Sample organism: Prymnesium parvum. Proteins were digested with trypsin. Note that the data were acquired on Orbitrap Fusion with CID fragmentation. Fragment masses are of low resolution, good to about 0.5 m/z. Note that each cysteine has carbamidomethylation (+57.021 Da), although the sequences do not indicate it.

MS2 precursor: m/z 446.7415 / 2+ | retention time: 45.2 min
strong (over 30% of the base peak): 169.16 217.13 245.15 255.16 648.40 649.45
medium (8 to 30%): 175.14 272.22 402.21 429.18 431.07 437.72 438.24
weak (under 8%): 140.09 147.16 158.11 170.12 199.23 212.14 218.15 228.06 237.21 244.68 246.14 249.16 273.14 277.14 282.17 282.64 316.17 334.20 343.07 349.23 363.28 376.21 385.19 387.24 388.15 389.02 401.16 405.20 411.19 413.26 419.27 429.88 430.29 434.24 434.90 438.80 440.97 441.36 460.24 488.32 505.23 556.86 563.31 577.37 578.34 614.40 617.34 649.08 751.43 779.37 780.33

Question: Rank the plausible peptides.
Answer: LMADLTTK [98%]

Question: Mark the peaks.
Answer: y6 = 648.40 | a2 = 217.13 | b2 = 245.15 | b4 = 431.07 | p-H2O 2+ = 437.72 | y7 = 779.37 | y5 = 577.37 | a6 = 617.34 | b4-H2O = 413.26 | y7 isotope = 780.33 | y5 isotope = 578.34 | b3 = 316.17 | y3 = 349.23 | y1 = 147.16

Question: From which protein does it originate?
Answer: Anoctamin transmembrane domain-containing protein (AB1Y20_020382, A0AB34JXU6), residues 336 to 343.

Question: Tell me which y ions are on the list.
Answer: y1, y3, y5, y6 and y7.